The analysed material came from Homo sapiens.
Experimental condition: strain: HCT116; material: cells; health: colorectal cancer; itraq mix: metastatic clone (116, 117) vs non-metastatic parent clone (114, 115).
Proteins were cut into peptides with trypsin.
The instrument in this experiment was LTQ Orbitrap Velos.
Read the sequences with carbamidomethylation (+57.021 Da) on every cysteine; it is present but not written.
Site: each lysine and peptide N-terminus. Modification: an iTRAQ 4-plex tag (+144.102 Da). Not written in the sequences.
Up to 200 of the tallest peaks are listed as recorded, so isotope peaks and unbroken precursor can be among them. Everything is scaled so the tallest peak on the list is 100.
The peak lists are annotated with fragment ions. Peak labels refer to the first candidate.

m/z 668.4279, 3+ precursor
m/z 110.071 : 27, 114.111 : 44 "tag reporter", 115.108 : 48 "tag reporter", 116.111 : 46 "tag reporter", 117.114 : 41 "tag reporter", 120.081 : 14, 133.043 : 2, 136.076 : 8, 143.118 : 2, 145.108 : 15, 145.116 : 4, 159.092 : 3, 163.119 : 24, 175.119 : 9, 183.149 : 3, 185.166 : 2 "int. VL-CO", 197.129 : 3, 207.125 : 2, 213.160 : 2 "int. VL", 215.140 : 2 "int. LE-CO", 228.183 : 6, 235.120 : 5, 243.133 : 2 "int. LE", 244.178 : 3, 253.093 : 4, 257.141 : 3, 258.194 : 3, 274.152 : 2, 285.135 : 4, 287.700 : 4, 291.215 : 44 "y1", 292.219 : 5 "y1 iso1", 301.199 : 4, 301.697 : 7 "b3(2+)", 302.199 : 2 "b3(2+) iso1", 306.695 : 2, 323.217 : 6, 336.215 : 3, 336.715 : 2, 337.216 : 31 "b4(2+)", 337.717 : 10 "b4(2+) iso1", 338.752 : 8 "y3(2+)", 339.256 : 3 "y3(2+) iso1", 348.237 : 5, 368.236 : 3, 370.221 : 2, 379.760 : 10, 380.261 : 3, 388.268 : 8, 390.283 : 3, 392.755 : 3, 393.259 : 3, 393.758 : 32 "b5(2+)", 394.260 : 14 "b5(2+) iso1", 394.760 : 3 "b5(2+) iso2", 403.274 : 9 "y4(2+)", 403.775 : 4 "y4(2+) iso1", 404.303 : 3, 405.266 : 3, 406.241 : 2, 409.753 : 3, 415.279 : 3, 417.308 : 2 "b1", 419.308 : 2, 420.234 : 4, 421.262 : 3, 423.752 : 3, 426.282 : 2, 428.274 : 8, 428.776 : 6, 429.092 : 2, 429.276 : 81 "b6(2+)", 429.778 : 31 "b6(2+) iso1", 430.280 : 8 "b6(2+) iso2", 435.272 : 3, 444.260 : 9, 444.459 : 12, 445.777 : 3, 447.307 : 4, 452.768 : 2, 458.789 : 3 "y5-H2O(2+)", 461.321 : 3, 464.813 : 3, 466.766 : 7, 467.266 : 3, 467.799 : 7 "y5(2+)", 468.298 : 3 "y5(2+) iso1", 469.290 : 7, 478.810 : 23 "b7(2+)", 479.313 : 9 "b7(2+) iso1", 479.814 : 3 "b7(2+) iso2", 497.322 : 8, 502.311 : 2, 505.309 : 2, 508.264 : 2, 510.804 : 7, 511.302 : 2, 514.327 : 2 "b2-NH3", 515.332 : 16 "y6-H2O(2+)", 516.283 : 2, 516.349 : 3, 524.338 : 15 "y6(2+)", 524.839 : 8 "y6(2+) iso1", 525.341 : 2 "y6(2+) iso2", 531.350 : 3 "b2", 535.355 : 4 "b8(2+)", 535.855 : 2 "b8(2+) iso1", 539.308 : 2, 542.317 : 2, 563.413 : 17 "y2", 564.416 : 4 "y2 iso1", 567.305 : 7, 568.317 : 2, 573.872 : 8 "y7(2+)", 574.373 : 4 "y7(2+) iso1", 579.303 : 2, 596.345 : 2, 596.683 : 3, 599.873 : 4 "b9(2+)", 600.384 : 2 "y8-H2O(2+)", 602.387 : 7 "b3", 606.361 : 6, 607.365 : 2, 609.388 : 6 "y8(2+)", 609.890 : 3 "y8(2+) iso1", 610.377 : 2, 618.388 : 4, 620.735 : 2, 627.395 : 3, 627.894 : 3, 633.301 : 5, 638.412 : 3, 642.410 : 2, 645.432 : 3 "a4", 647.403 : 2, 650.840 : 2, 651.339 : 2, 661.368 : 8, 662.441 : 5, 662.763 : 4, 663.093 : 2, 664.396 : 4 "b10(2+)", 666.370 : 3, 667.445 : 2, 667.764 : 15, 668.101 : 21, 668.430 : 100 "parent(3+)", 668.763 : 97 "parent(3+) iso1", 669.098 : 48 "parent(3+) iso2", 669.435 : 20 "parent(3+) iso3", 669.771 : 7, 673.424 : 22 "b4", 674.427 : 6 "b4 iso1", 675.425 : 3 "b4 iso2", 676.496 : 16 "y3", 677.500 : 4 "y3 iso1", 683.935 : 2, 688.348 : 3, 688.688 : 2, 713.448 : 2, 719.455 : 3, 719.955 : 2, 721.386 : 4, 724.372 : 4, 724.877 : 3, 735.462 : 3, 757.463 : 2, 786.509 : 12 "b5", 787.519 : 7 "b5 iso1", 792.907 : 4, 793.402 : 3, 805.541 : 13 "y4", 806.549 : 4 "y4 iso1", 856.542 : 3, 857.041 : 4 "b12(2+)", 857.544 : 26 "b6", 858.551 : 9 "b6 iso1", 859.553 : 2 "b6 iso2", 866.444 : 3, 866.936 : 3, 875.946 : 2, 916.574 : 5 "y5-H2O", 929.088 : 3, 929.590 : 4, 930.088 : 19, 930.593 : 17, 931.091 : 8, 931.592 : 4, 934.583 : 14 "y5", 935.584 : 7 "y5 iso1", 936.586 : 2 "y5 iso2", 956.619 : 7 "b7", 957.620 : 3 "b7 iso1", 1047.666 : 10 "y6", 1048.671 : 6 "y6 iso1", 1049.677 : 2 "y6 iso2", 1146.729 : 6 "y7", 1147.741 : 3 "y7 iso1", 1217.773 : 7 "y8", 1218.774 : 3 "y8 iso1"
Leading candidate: KNAAIAVLEELKK
ID confidence: near certain, 99%
Modified residues: only the fixed ones
Monoisotopic mass: 2002.2638 Da
Mass error: -0.9 ppm
Bond coverage: 12 of 12
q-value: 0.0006
Protein: Double-stranded RNA-binding protein Staufen homolog 1 (STAU1, O95793)
Species: Homo sapiens